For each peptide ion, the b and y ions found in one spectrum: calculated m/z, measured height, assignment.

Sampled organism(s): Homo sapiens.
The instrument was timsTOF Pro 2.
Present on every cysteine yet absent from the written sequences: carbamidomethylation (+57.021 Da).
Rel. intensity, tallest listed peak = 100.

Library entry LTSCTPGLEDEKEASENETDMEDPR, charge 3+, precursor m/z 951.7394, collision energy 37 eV
[272.172, 46] y2,
[516.241, 82] y4,
[553.725, 56] y9^2,
[563.249, 78] b5,
[762.309, 14] y6,
[830.408, 42] b8,
[863.356, 34] y7,
[874.388, 100] b16^2,
[995.931, 60] b18^2,
[1145.984, 90] y20^2,
[1393.554, 27] y12

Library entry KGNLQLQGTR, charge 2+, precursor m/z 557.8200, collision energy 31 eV
[333.188, 100] y3,
[413.251, 95] b4,
[461.247, 52] y4,
[574.331, 71] y5,
[702.389, 73] y6,
[815.473, 65] y7,
[929.516, 45] y8,
[986.538, 63] y9

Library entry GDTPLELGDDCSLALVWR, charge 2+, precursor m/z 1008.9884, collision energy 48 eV
[361.198, 58] y2,
[460.267, 51] y3,
[484.240, 100] b5,
[573.351, 29] y4,
[613.283, 59] b6,
[644.388, 40] y5,
[726.367, 27] b7,
[757.472, 63] y6,
[1119.562, 17] y9,
[1173.473, 39] b11,
[1291.610, 46] y11,
[1404.694, 35] y12

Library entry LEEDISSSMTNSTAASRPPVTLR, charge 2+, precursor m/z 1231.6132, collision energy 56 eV
[389.251, 70] y3,
[487.203, 73] b4,
[585.372, 44] y5,
[682.425, 100] y6,
[861.384, 92] b8,
[1255.712, 12] y12,
[1466.631, 28] b14

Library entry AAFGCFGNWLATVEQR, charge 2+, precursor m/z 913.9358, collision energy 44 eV
[303.178, 61] y2,
[347.171, 63] b4,
[432.220, 35] y3,
[507.202, 44] b5,
[531.289, 79] y4,
[632.336, 38] y5,
[654.270, 14] b6,
[703.373, 100] y6,
[816.457, 51] y7,
[825.335, 45] b8,
[1002.537, 94] y8,
[1011.414, 63] b9,
[1116.580, 39] y9,
[1173.601, 40] y10,
[1320.670, 66] y11,
[1480.700, 24] y12,
[1537.722, 79] y13